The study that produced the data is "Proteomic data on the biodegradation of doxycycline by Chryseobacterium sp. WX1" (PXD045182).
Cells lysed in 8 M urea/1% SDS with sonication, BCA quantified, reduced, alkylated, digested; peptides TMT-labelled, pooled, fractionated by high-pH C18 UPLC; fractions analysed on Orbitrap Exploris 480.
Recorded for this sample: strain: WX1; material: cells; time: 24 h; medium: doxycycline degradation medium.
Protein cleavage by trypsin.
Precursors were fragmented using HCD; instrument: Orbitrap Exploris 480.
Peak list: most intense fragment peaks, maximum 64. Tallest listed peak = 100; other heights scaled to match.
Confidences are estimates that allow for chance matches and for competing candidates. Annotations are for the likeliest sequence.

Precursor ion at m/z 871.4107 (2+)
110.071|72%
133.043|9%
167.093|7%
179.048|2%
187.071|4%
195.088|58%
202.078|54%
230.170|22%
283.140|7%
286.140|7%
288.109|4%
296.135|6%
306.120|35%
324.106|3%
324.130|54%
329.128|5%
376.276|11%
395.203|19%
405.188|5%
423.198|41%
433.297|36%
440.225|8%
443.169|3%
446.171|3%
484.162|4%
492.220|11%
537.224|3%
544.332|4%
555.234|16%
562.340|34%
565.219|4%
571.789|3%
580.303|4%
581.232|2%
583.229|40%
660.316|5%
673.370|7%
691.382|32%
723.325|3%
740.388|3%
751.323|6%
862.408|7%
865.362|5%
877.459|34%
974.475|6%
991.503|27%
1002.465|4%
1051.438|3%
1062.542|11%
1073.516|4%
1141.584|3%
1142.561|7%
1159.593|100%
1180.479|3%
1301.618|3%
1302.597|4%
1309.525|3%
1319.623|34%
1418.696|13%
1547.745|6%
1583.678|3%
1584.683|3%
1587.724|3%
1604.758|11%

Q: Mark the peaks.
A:
- y8, 1159.593
- imm(H), 110.071
- b2, 195.088
- b3, 324.130
- b4, 423.198
- b5, 583.229
- y2, 433.297
- b3-H2O, 306.120
- y9, 1319.623
- y5, 877.459
- y3, 562.340
- y4, 691.382
- y6, 991.503
- whole tag, 230.170
- a4, 395.203
- a5, 555.234
- y10, 1418.696
- y7, 1062.542
- y12, 1604.758
- y1, 376.276
- imm(C(cam)), 133.043
- precursor-H2O(2+), 862.408
- y8-NH3, 1142.561
- int. PAN, 283.140
- y4-H2O, 673.370
- a2, 167.093
- int. GEV, 286.140
- y11, 1547.745
- y6-NH3, 974.475
- b7, 751.323
- a3, 296.135
- b4-H2O, 405.188
- b8, 865.362
- int. C[Carbamidomethyl]PA, 329.128
- y9(2+), 660.316
- y9-NH3, 1302.597
- y8(2+), 580.303
- int. GE, 187.071
- y3-H2O, 544.332
- b5-H2O, 565.219
- b10, 1180.479
- y8-H2O, 1141.584
- int. GEVC[Carbamidomethyl], 446.171
- b11, 1309.525
- int. C[Carbamidomethyl]PAN, 443.169
- y9-H2O, 1301.618
- y8-NH3(2+), 571.789
- a7, 723.325
- y12-NH3, 1587.724
- b9, 1051.438

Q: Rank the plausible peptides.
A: HGEVC[Carbamidomethyl]PANWEEGK[TMT6plex]
Estimated probability: 99%

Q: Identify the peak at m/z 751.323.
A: m/z 751.323: b7, the first 7 residues (HGEVCPA), charge 1+.

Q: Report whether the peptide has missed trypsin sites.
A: It has none.

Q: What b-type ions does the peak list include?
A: b2, b3, b4, b5, b7, b8, b9, b10 and b11.